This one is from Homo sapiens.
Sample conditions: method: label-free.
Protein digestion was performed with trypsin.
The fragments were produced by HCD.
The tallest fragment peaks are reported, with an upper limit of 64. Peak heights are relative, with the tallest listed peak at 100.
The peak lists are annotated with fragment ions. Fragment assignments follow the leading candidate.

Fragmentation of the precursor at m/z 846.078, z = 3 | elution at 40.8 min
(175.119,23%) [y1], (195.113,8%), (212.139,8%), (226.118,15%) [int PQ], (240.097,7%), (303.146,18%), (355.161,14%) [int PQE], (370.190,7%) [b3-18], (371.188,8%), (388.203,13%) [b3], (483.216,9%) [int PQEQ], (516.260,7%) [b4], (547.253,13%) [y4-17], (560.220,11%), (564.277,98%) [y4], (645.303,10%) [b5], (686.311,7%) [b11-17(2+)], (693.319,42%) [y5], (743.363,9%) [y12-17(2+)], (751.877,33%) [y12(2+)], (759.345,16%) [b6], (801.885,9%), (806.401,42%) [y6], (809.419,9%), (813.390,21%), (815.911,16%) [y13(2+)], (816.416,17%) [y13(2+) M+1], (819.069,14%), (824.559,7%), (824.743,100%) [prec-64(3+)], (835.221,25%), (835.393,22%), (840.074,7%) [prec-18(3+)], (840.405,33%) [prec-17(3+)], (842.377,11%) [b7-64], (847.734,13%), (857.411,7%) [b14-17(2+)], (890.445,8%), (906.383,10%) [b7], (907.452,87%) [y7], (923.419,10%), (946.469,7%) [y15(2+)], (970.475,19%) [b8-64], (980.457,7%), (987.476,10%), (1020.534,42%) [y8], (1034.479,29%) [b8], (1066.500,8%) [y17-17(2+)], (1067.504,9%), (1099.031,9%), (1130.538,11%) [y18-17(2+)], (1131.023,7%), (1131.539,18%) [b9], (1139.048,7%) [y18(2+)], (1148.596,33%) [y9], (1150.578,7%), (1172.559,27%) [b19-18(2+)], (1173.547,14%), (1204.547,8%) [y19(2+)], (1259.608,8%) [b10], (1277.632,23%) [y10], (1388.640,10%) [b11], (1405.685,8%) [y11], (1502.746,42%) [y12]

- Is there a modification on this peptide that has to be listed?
  Yes. Modification(s): oxidation on M7.

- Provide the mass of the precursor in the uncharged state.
  It is 2535.212 Da, since (m/z − 1.00728) × 3 gives that value.

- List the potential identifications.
  KMQQENM(ox)KPQEQLTLEPYER (0.99)

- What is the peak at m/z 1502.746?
  Identity of m/z 1502.746: y12 - the last 12 residues (PQEQLTLEPYER), charge 1+.